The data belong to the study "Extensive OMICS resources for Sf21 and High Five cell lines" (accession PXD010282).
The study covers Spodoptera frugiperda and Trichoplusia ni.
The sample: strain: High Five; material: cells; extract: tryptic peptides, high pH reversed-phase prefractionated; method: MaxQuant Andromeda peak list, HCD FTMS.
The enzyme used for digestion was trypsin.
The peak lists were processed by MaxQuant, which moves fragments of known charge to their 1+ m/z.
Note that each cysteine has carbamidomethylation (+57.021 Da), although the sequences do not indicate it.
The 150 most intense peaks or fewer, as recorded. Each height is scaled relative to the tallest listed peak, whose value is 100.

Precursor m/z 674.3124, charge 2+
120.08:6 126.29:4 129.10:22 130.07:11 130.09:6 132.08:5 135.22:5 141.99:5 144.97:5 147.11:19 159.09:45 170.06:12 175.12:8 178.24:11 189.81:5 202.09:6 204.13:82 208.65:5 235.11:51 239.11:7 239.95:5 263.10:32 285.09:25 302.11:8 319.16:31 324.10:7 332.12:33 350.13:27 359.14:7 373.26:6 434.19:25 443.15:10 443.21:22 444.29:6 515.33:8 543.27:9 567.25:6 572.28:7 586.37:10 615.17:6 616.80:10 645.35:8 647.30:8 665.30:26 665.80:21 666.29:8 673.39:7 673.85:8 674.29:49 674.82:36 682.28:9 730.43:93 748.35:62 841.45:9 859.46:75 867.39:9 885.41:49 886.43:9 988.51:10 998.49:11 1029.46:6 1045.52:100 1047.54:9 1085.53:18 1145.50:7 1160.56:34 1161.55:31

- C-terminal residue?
  That is lysine (K).

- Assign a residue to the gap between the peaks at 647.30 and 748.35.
  With a residue mass of 101.05, threonine (T) matches the gap of 101.05.

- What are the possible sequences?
  DFSLHTNVDN(deam)GK (confidence 99%)

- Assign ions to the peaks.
  Imm-F = 120.08, y1-H2O = 129.10, y1-NH3 = 130.09, y1 = 147.11, y2 = 204.13, a2 = 235.11, int(HT) = 239.11, b2 = 263.10, y3 = 319.16, b3-H2O = 332.12, b3 = 350.13, y4 = 434.19, y8²⁺ = 443.21, y10²⁺ = 543.27, y11²⁺ = 616.80, y6 = 647.30, parent-H2O²⁺ = 665.30, parent-NH3²⁺ = 665.80, y7 = 748.35, y8-H2O = 867.39, y8 = 885.41, y9 = 998.49, b9 = 1029.46, y10 = 1085.53

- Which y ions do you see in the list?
  y1, y2, y3, y4, y6, y7, y8, y9, y10 and y11.